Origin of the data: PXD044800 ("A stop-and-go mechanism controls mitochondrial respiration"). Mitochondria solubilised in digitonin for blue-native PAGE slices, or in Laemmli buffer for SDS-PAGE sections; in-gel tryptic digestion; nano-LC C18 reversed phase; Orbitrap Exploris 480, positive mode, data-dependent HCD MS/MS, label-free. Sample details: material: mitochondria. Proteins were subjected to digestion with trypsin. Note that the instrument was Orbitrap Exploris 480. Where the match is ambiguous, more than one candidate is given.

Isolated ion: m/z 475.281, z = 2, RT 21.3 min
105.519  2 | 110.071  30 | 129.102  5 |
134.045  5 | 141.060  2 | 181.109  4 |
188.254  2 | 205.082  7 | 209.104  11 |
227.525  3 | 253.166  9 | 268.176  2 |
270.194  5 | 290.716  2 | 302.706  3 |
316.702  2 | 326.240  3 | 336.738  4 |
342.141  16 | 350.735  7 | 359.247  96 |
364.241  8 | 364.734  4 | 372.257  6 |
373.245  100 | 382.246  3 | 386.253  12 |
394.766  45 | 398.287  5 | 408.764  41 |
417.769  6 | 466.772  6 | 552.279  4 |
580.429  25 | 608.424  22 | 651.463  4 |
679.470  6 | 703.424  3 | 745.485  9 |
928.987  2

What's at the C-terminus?
Aspartate, D.

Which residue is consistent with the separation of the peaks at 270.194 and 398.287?
Observed difference: 128.093. Matching residue: lysine (K). Residue mass: 128.095.

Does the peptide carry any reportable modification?
None.

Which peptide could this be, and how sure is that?
LRKPIHAD (98%)

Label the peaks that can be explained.
134.045 y1, 205.082 y2, 342.141 y3, 552.279 y5, 270.194 b2, 398.287 b3, 608.424 b5, 745.485 b6, 373.245 b6++, 408.764 b7++, 253.166 b2-NH3, 364.241 b6-H2O++, 364.734 b6-NH3++, 580.429 a5, 466.772 p-NH3++, 181.109 int(HA-CO), 209.104 int(HA), 110.071 H immonium